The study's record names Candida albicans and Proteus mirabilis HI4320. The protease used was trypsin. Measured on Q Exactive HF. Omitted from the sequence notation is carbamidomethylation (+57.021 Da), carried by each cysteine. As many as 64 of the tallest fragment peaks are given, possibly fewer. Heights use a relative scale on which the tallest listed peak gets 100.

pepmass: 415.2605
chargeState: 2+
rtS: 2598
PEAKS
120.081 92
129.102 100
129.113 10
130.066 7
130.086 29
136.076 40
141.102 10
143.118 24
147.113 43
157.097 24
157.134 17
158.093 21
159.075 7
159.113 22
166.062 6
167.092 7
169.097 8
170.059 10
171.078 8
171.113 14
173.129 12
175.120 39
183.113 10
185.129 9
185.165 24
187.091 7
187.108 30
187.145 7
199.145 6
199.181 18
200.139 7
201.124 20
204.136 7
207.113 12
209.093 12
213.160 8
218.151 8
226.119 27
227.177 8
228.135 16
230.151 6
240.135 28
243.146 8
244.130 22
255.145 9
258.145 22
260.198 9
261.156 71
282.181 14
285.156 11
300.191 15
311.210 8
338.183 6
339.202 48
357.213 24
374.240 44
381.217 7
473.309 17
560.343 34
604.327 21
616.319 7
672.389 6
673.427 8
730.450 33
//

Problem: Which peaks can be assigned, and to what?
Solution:
- a2+, 129.102
- y1-NH3+, 130.086
- y1+, 147.113
- b2+, 157.097
- internal-GLS-H2O, 240.135
- y2-H2O+, 243.146
- y2-NH3+, 244.130
- internal-GLS, 258.145
- y2+, 261.156
- internal-LSV-H2O, 282.181
- internal-LSV, 300.191
- b4-H2O+, 339.202
- b4+, 357.213
- y3+, 374.240
- y4+, 473.309
- y5+, 560.343
- y6+, 673.427
- y7+, 730.450

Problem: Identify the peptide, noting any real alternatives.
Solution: VGLSVLNK (almost certain, 99%)